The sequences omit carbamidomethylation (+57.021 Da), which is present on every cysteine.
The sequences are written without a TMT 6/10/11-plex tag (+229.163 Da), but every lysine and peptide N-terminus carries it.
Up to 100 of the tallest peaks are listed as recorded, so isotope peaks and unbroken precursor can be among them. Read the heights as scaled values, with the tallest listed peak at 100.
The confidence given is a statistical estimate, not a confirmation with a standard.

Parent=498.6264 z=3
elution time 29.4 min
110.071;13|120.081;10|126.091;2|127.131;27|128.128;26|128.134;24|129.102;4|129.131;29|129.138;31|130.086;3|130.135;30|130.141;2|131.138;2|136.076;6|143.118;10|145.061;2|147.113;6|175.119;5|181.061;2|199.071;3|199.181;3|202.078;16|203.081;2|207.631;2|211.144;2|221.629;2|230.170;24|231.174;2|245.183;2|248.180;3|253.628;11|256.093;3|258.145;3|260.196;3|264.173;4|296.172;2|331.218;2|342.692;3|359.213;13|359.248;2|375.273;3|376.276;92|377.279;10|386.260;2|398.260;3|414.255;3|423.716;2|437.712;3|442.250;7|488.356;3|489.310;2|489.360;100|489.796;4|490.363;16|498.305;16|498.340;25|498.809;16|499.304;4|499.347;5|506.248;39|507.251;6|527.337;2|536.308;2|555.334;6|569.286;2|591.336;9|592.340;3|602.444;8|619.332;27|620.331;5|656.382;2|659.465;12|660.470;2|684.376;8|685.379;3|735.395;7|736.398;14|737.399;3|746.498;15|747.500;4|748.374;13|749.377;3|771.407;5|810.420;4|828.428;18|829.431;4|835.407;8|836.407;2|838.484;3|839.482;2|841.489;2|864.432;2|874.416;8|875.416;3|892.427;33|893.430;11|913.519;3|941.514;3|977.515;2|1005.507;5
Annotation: reporter 127.13, reporter 128.13, reporter 128.13, reporter 129.13, reporter 129.14, reporter 130.14, reporter 130.14, reporter 131.14, SG internal 145.06, intact tag 230.17, intact tag iso1 231.17, y2^2 245.18, SGI internal 258.15, a1 331.22, b1 359.21, y1-NH3 359.25, y1 376.28, y1 iso1 377.28, b2-CH4SO 442.25, y2 489.36, y2 iso1 490.36, b2 506.25, b2 iso1 507.25, b3-CH4SO 555.33, a3 591.34, a3 iso1 592.34, y3 602.44, b3 619.33, b3 iso1 620.33, y4 659.47, y4 iso1 660.47, b4-CH4SO 684.38, b4-CH4SO iso1 685.38, y5 746.50, y5 iso1 747.50, b4 748.37, b4 iso1 749.38, b5-CH4SO 771.41, b6-CH4SO 828.43, b6-CH4SO iso1 829.43, b5 835.41, b5 iso1 836.41, a6 864.43, b6-H2O 874.42, b6-H2O iso1 875.42, b6 892.43, b6 iso1 893.43, b7-CH4SO 941.51, a7 977.52, b7 1005.51
Potential peptides:
- EM[Oxidation]LESGIIK (prob. 0.99)
Calculated monoisotopic mass: 1492.8577 Da; Matched intensity: 73%; Residues whose order the peaks leave open: none

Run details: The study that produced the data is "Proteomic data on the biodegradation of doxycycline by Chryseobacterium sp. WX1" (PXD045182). Species: Chryseobacterium sp. P567. Conditions of this sample: strain: WX1; material: cells; time: 24 h; medium: doxycycline degradation medium. Protease used: trypsin. Instrument: Orbitrap Exploris 480, HCD.